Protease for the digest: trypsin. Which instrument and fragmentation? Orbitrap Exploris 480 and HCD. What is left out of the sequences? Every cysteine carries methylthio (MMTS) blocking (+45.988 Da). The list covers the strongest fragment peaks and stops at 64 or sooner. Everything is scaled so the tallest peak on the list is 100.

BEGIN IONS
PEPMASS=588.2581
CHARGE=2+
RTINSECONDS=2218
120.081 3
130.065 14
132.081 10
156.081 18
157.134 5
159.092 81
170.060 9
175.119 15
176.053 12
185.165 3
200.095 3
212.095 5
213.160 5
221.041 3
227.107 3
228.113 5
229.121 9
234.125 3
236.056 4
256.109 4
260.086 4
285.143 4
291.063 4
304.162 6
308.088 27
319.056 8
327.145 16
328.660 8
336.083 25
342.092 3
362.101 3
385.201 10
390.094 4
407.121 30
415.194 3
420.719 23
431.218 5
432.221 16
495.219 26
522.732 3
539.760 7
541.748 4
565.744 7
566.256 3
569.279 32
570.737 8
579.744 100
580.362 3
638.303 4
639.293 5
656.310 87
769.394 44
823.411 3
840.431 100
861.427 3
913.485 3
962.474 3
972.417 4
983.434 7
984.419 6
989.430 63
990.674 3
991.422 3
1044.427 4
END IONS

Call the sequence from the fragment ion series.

The precursor at m/z 588.2581, charge 2+, has a neutral mass of 1174.502 Da.

y ladder (C-terminus first), start = water + proton (19.018):
y1 175.119: +156.101 = R
y2 304.162: +129.043 = E
y3 432.221: +128.059 = Q
y4 569.279: +137.058 = H
y5 656.310: +87.031 = S
y6 769.394: +113.084 = L/I
y7 840.431: +71.037 = A
y8 989.430: +148.999 = C(+45.99)
Beyond the last y ion, up to the whole peptide (MH+): 186.08 = W

We read the b series from the N-terminus, starting from a proton (1.007):
b2 336.083: +335.076 = possibly C(+45.99) + W
b3 407.121: +71.038 = A

Match = WCALSHQER, mass (calc.) = 1174.501 Da. The mass differences alone cannot distinguish L from I.

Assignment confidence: 99%
Assignments:
579.744  prec-NH3^2
840.431  y7
656.310  y5
159.092  immonium W
989.430  y8
769.394  y6
569.279  y4
407.121  b3
308.088  a2
495.219  y8^2
336.083  b2
420.719  y7^2
432.221  y3
175.119  y1
385.201  y6^2
328.660  y5^2
304.162  y2
638.303  y5-H2O
285.143  y4^2
823.411  y7-NH3
221.041  int. CA
415.194  y3-NH3